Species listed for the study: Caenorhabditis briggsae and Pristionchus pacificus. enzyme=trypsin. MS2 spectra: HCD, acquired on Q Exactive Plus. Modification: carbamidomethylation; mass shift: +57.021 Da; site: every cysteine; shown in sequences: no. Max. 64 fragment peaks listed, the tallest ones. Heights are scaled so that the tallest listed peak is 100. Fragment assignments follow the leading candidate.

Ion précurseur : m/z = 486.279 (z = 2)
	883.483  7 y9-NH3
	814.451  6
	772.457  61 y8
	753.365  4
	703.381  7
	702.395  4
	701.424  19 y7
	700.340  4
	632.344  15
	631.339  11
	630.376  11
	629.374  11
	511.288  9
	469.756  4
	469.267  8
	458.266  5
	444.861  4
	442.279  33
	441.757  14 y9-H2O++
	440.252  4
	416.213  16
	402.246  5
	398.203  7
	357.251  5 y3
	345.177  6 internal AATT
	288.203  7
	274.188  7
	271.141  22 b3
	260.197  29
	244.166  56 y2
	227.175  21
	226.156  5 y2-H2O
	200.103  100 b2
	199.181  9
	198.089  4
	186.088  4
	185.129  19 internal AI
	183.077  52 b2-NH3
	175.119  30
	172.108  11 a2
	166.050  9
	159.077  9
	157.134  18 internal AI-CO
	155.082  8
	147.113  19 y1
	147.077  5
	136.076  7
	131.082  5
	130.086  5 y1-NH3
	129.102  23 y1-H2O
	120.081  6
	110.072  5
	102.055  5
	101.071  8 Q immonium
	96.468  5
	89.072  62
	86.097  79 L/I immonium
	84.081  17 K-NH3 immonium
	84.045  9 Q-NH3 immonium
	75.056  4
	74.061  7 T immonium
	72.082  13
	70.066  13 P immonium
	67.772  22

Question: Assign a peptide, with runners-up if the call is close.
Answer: AQAATTAIPK
Chance of being right: 0.99